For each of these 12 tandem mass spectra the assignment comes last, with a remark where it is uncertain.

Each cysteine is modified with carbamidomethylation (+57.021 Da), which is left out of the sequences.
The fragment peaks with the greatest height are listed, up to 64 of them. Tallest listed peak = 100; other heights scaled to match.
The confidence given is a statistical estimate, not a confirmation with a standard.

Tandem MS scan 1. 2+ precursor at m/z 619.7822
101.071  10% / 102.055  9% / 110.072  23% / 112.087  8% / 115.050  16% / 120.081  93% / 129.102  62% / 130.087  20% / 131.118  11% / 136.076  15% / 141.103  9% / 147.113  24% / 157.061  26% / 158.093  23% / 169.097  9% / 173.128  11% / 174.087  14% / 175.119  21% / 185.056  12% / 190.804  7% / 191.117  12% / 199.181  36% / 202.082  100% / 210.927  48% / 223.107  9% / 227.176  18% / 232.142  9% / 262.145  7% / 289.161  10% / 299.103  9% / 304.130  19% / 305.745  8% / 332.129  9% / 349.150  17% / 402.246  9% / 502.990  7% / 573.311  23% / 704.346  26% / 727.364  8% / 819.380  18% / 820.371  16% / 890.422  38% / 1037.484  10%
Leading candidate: SNFADMGNIGGR
Reliability: 99%
Competing matches: none found
Assignments: 112.087 imm. R-17, 115.050 GG internal, 120.081 imm. F, 158.093 y1-17, 174.087 a2, 175.119 y1, 185.056 b2-17, 202.082 b2, 232.142 y2, 289.161 y3, 332.129 b3-17, 349.150 b3, 402.246 y4, 573.311 y6, 704.346 y7, 819.380 y8, 890.422 y9, 1037.484 y10

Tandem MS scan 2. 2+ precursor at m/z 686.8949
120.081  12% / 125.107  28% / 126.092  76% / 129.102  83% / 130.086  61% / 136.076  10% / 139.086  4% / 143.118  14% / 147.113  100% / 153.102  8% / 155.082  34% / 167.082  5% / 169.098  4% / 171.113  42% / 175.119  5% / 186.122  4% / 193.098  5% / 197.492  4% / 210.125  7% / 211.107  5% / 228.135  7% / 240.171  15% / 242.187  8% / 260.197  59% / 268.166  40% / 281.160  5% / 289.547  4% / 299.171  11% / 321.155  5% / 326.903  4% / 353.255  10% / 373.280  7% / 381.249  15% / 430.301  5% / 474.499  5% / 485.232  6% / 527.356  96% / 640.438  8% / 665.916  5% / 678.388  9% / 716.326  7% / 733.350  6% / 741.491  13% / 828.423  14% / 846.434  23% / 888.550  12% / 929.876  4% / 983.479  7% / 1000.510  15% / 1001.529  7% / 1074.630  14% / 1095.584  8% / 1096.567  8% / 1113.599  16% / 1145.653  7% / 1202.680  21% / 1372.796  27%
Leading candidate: (ac)-KGAGEFTLPGLLK
Reliability: 90%
Competing matches: none found
Assignments: 120.081 imm. F, 129.102 y1-18, 130.086 y1-17, 143.118 a1, 147.113 y1, 155.082 PG internal, 171.113 b1, 210.125 b2-18, 211.107 b2-17, 228.135 b2, 242.187 y2-18, 260.197 y2, 268.166 LPG internal, 281.160 b3-18, 299.171 b3, 373.280 y3, 381.249 LPGL internal, 430.301 y4, 485.232 b5, 527.356 y5, 640.438 y6, 678.388 p-17^2, 716.326 b7-17, 733.350 b7, 741.491 y7, 828.423 b8-18, 846.434 b8, 888.550 y8, 983.479 b10-17, 1000.510 b10, 1074.630 y10, 1095.584 b11-18, 1096.567 b11-17, 1113.599 b11, 1145.653 y11, 1202.680 y12

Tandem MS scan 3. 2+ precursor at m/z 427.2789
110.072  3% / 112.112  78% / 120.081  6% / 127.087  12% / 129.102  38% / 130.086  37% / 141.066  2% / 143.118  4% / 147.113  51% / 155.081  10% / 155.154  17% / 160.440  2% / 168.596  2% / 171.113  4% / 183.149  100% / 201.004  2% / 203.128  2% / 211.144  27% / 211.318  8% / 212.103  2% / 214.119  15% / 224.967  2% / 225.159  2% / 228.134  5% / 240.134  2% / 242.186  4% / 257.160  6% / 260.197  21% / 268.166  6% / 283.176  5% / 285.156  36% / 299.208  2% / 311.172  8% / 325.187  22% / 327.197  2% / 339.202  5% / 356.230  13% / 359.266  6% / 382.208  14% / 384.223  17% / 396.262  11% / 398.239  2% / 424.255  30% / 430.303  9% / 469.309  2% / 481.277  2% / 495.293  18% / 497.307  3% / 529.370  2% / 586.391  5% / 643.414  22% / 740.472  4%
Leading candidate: (+26)-LAGGVAVIK
Reliability: 90%
Competing matches: none found
Assignments: 112.112 a1, 129.102 y1-18, 130.086 y1-17, 143.118 VA-28 internal, 147.113 y1, 171.113 VA internal, 183.149 a2, 211.144 b2, 214.119 GGV internal, 228.134 GVA internal, 242.186 y2-18, 260.197 y2, 268.166 b3, 285.156 AGGV internal, 325.187 b4, 359.266 y3, 396.262 a5, 424.255 b5, 430.303 y4, 495.293 b6, 529.370 y5, 586.391 y6, 643.414 y7

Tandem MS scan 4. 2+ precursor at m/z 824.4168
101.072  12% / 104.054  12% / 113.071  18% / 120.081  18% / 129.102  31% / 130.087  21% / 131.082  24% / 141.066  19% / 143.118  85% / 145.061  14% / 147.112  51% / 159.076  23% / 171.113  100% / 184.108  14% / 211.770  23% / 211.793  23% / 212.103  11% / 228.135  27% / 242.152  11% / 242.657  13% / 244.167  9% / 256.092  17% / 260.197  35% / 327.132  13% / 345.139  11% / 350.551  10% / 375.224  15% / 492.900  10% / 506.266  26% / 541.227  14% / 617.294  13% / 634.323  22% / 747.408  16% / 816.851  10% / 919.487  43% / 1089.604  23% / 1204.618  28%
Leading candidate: VAGTDN(deam)GITALQMDIK
Reliability: 90%
Competing matches: none found
Assignments: 101.072 imm. Q, 104.054 imm. M, 129.102 y1-18, 130.087 y1-17, 131.082 GT-28 internal, 141.066 GT-18 internal, 143.118 a2, 147.112 y1, 159.076 GT internal, 171.113 b2, 228.135 b3, 242.152 LQ internal, 260.197 y2, 345.139 AGTD internal, 375.224 y3, 506.266 y4, 541.227 b6-18, 617.294 y5-17, 634.323 y5, 747.408 y6, 919.487 y8, 1089.604 y10, 1204.618 y11

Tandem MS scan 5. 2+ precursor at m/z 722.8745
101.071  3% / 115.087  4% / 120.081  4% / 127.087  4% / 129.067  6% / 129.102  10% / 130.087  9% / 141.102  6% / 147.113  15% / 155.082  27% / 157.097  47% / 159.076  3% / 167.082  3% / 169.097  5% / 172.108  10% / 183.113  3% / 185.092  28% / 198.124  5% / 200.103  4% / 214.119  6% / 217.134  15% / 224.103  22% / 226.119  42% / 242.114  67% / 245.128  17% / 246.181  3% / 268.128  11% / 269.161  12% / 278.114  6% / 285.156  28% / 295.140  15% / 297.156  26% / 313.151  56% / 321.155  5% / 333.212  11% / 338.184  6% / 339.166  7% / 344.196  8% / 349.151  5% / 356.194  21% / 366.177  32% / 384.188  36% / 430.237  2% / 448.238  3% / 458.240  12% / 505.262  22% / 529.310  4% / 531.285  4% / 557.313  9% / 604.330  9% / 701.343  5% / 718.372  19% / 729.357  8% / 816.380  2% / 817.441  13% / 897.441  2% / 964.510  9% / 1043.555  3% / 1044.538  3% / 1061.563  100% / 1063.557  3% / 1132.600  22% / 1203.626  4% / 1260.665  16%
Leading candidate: SPGAAPFVNVGDSVK
Reliability: 99%
Competing matches: none found
Assignments: 101.071 GA-28 internal, 120.081 imm. F, 127.087 PG-28 internal, 129.067 GA internal, 129.102 y1-18, 130.087 y1-17, 141.102 AP-28 internal, 147.113 y1, 155.082 PG internal, 157.097 a2, 167.082 b2-18, 169.097 AP internal, 185.092 b2, 200.103 GAA internal, 214.119 a3, 217.134 PF-28 internal, 224.103 b3-18, 226.119 PGA internal, 242.114 b3, 245.128 PF internal, 246.181 y2, 285.156 a4, 295.140 b4-18, 297.156 PGAA internal, 313.151 b4, 333.212 y3, 344.196 PFV internal, 356.194 a5, 366.177 b5-18, 384.188 b5, 448.238 y4, 458.240 PFVN internal, 505.262 y5, 531.285 y10^2, 604.330 y6, 701.343 y7-17, 718.372 y7, 817.441 y8, 964.510 y9, 1043.555 y10-18, 1044.538 y10-17, 1061.563 y10, 1132.600 y11, 1260.665 y13

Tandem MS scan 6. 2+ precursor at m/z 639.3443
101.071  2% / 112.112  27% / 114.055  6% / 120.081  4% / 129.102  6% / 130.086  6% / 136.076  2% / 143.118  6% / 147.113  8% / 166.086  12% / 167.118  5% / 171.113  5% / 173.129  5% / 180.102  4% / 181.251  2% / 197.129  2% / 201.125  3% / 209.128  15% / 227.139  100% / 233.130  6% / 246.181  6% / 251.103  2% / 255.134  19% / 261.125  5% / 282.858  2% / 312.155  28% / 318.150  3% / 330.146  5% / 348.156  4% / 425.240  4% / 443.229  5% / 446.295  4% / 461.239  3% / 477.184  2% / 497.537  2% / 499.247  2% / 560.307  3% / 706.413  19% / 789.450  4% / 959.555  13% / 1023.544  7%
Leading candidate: (+26)-DIGLM(ox)PYSIVK
Reliability: 85%
Competing matches: none found
Assignments: 114.055 a1, 129.102 y1-18, 130.086 y1-17, 136.076 imm. Y, 143.118 IG-28 internal, 147.113 y1, 171.113 IG internal, 173.129 SI-28 internal, 201.125 SI internal, 227.139 a2, 233.130 LM(ox)-28 internal, 246.181 y2, 251.103 YS internal, 255.134 b2, 261.125 LM(ox) internal, 312.155 b3, 318.150 GLM(ox) internal, 330.146 PYS-18 internal, 348.156 PYS internal, 425.240 b4, 446.295 y4, 461.239 PYSI internal, 560.307 y10-17^2, 706.413 y6, 789.450 y7-64, 959.555 y9-64

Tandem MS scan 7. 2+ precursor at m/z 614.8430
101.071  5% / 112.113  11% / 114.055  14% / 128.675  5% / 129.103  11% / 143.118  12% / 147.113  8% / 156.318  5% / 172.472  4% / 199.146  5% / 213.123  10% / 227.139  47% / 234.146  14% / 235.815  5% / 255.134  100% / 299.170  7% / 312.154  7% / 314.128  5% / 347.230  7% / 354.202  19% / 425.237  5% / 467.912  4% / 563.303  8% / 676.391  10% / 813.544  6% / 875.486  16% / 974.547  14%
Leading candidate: (+26)-LDVAQISEISK
Reliability: 85%
Competing matches: none found
Assignments: 101.071 imm. Q, 112.113 a1, 129.103 y1-18, 147.113 y1, 227.139 a2, 234.146 y2, 255.134 b2, 299.170 VAQ internal, 347.230 y3, 354.202 b3, 425.237 b4, 563.303 y5, 676.391 y6, 875.486 y8, 974.547 y9

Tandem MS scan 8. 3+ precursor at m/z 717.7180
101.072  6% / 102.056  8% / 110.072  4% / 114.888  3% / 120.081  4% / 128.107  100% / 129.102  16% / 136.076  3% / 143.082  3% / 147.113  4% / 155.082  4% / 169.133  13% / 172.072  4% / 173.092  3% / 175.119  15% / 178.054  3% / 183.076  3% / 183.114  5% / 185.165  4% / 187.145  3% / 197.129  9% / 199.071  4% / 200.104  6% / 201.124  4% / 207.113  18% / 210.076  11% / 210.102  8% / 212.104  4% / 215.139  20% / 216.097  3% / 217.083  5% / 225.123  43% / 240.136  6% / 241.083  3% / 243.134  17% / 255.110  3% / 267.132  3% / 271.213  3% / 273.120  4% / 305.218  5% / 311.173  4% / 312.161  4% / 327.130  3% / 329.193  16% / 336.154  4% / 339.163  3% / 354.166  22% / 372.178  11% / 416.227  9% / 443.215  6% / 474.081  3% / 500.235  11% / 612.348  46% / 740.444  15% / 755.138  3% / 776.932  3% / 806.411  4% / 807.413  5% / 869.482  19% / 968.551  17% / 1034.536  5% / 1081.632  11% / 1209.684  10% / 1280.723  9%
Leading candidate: (ac)-LSEAGVGNTAQLVEKPVSPGR
Reliability: 90%
Competing matches: none found
Assignments: 101.072 imm. Q, 102.056 imm. E, 128.107 a1, 155.082 PG internal, 169.133 PV-28 internal, 172.072 GN internal, 173.092 TA internal, 175.119 y1, 197.129 PV internal, 199.071 SE-18 internal, 200.104 y4-17^2, 215.139 a2, 216.097 NT internal, 217.083 SE internal, 225.123 b2-18, 243.134 b2, 255.110 GNT-18 internal, 273.120 GNT internal, 329.193 y3, 354.166 b3-18, 372.178 b3, 416.227 y4, 443.215 b4, 500.235 b5, 612.348 y6, 740.444 y7, 776.932 y15^2, 869.482 y8, 968.551 y9, 1081.632 y10, 1209.684 y11, 1280.723 y12

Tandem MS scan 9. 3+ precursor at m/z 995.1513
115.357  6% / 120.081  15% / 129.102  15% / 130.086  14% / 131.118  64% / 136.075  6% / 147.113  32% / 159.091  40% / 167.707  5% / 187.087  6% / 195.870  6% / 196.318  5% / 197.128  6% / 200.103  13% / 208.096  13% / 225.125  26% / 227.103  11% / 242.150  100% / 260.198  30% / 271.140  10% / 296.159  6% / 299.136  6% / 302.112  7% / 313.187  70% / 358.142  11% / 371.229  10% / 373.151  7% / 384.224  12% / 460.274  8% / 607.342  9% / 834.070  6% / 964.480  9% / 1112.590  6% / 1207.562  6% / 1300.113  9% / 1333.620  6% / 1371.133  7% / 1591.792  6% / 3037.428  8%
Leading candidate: LQAAWDAGNLDDIREFTTPEMFAEIK as its M+2 isotope
Reliability: 85%
Competing matches: none found
Assignments: 120.081 imm. F, 129.102 y1-18, 130.086 y1-17, 147.113 y1, 159.091 imm. W, 200.103 QA internal, 225.125 b2-17, 227.103 PE internal, 242.150 b2, 260.198 y2, 271.140 QAA internal, 296.159 b3-17, 302.112 WD internal, 313.187 b3, 358.142 PEM internal, 371.229 y3-18, 373.151 AWD internal, 384.224 b4, 460.274 y4, 607.342 y5, 964.480 y8

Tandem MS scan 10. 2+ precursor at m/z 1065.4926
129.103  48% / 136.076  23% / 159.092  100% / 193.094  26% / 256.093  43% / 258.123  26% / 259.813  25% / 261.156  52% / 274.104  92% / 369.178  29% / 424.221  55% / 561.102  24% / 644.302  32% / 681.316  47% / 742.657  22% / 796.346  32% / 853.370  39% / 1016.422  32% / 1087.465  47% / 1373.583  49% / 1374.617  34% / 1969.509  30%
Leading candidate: GDTLWAISQAAYGN(deam)GAEYNK
Reliability: 99%
Competing matches: none found
Assignments: 129.103 y1-18, 136.076 imm. Y, 159.092 imm. W, 256.093 b3-18, 258.123 WA internal, 261.156 y2, 274.104 b3, 369.178 b4-18, 424.221 y3, 644.302 b6, 681.316 y6, 796.346 y7, 853.370 y8, 1016.422 y9, 1087.465 y10, 1373.583 y13

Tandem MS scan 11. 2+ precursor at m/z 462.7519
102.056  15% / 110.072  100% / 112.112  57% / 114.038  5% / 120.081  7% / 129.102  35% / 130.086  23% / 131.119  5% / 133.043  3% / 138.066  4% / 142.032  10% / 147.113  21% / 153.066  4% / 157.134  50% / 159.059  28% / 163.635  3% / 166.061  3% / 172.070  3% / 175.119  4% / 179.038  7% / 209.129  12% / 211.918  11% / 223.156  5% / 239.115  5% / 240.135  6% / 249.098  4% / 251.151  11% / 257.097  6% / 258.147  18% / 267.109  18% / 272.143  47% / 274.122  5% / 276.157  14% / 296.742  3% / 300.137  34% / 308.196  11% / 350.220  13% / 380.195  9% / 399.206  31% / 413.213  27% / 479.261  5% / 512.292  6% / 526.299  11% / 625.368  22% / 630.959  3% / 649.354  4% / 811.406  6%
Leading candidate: (+26)-LCVLHEK
Reliability: 90%
Competing matches: none found
Assignments: 102.056 imm. E, 110.072 imm. H, 112.112 a1, 129.102 y1-18, 130.086 y1-17, 133.043 imm. C(cam), 147.113 y1, 223.156 LH-28 internal, 239.115 HE-28 internal, 249.098 HE-18 internal, 251.151 LH internal, 258.147 y2-18, 267.109 HE internal, 272.143 a2, 276.157 y2, 300.137 b2, 350.220 VLH internal, 380.195 LHE internal, 399.206 b3, 413.213 y3, 479.261 VLHE internal, 512.292 b4, 526.299 y4, 625.368 y5, 649.354 b5

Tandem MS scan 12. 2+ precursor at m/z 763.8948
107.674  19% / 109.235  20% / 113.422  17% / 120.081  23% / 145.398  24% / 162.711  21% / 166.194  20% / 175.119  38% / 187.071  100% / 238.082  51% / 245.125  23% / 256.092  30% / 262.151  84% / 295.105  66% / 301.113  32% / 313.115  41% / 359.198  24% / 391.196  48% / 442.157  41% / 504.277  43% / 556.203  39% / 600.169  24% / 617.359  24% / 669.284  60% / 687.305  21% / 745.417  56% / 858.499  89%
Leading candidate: GN(-nh3)TGENLLQLLESR
Reliability: 70%
Competing matches: none found
Assignments: 175.119 y1, 187.071 GE internal, 238.082 b3-18, 245.125 y2-17, 256.092 b3, 262.151 y2, 295.105 b4-18, 301.113 GEN internal, 313.115 b4, 391.196 y3, 442.157 b5, 504.277 y4, 556.203 b6, 617.359 y5, 669.284 b7, 745.417 y6, 858.499 y7

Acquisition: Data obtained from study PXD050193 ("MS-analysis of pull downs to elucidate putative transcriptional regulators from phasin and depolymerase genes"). Biological source: Cupriavidus necator H16. Digestion enzyme: trypsin. Analysis was carried out on Q Exactive HF. Fragment m/z values are singly charged equivalents where a charge could be assigned, and as recorded otherwise.